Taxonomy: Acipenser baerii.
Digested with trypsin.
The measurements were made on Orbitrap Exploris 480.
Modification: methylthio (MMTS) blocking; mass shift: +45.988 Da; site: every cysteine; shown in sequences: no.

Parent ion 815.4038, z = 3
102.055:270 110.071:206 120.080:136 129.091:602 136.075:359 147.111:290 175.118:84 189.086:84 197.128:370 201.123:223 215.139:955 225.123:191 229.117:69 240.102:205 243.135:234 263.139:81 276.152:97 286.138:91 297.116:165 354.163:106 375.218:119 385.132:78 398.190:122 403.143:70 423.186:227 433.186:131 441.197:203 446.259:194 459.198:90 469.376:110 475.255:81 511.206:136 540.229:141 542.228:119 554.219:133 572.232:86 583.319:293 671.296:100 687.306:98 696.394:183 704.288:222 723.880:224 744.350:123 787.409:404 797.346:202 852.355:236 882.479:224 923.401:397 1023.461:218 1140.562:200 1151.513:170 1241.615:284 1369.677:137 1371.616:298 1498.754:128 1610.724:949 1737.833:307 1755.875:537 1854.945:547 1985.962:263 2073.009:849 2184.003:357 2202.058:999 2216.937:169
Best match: EIESMVEQEKTEESVIHAVEK (0.99)
Precursor mass error: +4.4 ppm
Cleavages seen: 14 of 20
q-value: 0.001
Observed mass: 2443.190 Da
Residues the ladder does not order: E1-I2, E7-Q8, E9-K10, E12-V15
Fragment annotation:
2202.06 y19
215.14 a2
2073.01 y18
1854.95 y16
1755.88 y15
2184.00 y19-H2O
1737.83 y15-H2O
583.32 y5
147.11 y1
1241.62 y11
102.06 a1
1985.96 y17
243.14 b2
201.12 internal-VE-CO
110.07 imm. H
441.20 b4-H2O
1140.56 y10
446.26 y4
225.12 b2-H2O
696.39 y6
1498.75 y13
375.22 y3
354.16 b3-H2O
671.30 b6-H2O
276.15 y2
459.20 b4
572.23 b5-H2O
229.12 internal-VE